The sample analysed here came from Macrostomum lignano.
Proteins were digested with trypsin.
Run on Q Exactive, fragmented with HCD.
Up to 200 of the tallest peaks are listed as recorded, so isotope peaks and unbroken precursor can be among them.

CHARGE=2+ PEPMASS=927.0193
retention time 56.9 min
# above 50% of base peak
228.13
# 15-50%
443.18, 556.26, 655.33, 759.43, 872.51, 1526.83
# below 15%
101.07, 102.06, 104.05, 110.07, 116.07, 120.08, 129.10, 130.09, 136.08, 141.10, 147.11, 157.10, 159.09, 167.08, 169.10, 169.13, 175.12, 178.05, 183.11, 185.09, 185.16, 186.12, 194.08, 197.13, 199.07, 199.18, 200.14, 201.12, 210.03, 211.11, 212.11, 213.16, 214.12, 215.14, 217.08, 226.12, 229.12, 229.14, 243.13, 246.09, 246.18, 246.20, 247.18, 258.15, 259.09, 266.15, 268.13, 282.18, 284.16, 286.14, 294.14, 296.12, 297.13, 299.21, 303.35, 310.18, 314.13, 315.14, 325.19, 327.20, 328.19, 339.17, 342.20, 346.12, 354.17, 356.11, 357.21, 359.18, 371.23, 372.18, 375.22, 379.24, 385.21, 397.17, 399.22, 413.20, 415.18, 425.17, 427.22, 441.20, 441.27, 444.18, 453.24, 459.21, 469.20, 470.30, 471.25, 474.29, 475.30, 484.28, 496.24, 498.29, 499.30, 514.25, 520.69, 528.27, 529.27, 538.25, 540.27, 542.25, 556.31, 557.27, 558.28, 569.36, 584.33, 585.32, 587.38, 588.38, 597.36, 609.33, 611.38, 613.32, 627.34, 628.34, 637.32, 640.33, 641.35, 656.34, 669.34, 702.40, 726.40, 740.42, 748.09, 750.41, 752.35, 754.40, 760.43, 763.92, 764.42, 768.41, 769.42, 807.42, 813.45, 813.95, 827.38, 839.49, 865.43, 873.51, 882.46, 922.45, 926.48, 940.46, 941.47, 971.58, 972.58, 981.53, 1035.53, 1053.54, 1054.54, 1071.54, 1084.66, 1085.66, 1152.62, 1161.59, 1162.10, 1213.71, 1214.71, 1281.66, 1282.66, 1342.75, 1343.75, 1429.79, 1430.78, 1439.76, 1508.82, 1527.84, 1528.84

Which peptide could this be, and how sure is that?
LNVPSEELVIGDIVEVK
Conf.: confident, 99%

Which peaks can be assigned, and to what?
228.13 = b2; 759.43 = y7; 872.51 = y8; 1526.83 = y14; 443.18 = int. PSEE; 655.33 = int. PSEELV; 556.26 = int. PSEEL; 971.58 = y9; 211.11 = b2-NH3; 587.38 = y5; 246.18 = y2; 327.20 = b3; 314.13 = int. PSE; 1527.84 = y14 isotope; 200.14 = a2; 1084.66 = y10; 474.29 = y4; 185.09 = int. PS; 296.12 = int. PSE-H2O; 357.21 = y3-H2O; 147.11 = y1; 375.22 = y3; 873.51 = y8 isotope; 385.21 = int. VIGD; 1429.79 = y13; 760.43 = y7 isotope; 1213.71 = y11; 972.58 = y9 isotope; 229.14 = b2 isotope; 763.92 = y14(2+); 157.10 = int. PS-CO; 129.10 = y1-H2O; 286.14 = int. IGD; 1342.75 = y12; 702.40 = y6; 656.34 = int. PSEELV isotope; 186.12 = int. NV-CO; 346.12 = int. SEE; 764.42 = y14(2+) isotope; 213.16 = int. LV; 342.20 = int. ELV; 130.09 = y1-NH3; 1085.66 = y10 isotope; 1430.78 = y13 isotope; 229.12 = int. DI; 259.09 = int. EE; 167.08 = int. PS-H2O; 557.27 = int. PSEEL isotope; 1528.84 = y14 2nd isotope; 372.18 = int. EEL; 444.18 = int. PSEE isotope; 299.21 = a3; 459.21 = int. SEEL; 882.46 = b8; 328.19 = int. DIV; 813.45 = y15(2+); 201.12 = int. DI-CO; 1214.71 = y11 isotope; 102.06 = imm. E; 217.08 = int. SE; 214.12 = int. NV; 243.13 = int. EL; 981.53 = b9; 169.13 = int. VP-CO; 865.43 = b8-NH3; 588.38 = y5 isotope; 185.16 = int. LV-CO; 197.13 = int. VP; 1508.82 = y14-H2O; 399.22 = int. IGDI; 354.17 = int. EEL-H2O; 1343.75 = y12 isotope; 315.14 = int. PSE isotope; 813.95 = y15(2+) isotope; 413.20 = int. VPSE; 310.18 = b3-NH3; 471.25 = int. EELV; 441.27 = int. IVEV; 752.35 = b7-NH3; 247.18 = y2 isotope; 475.30 = y4 isotope; 569.36 = y5-H2O; 297.13 = int. PSE-H2O isotope; 215.14 = int. EL-CO; 284.16 = int. VPS; 640.33 = b6; 212.11 = b2-NH3 isotope; 266.15 = int. VPS-H2O; 199.07 = int. SE-H2O

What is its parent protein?
Cation_ATPase_N domain-containing protein (A0A1I8IUH4), residues 135 to 151; the same sequence is also encoded elsewhere (other genes: 3).

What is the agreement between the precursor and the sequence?
The calculated m/z is 927.0169, so the error is +2.5 ppm.

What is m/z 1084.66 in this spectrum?
The peak at m/z 1084.66 is the ion y10, which here means the last 10 residues (LVIGDIVEVK), charge 1+.